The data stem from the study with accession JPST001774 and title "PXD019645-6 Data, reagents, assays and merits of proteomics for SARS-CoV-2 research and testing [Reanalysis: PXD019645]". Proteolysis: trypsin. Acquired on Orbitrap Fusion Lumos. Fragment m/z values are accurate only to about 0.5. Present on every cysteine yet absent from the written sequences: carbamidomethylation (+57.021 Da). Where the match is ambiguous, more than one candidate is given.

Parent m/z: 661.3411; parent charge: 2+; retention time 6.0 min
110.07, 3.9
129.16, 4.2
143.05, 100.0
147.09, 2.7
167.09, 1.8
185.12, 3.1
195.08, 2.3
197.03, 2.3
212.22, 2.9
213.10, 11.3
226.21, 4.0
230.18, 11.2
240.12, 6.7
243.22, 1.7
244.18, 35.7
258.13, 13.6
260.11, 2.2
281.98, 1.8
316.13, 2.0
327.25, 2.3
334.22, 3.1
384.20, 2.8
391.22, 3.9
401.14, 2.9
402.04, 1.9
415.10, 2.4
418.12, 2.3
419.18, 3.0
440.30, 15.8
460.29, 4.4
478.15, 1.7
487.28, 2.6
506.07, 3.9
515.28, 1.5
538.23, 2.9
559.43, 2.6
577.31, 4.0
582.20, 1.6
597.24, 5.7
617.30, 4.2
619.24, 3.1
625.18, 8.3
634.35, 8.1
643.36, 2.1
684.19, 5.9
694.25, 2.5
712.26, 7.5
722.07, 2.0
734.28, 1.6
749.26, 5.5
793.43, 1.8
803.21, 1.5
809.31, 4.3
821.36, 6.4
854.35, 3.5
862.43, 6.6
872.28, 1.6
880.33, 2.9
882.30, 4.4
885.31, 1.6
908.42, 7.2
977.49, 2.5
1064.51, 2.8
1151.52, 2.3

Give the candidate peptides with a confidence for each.
KHPPVESSDTPK
Assignment confidence: high

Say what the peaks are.
110.07 immonium H
129.16 y1-H2O
147.09 y1
226.21 y2-H2O
244.18 y2
327.25 y3-H2O
559.43 b5
617.30 y6-NH3
634.35 y6
977.49 b9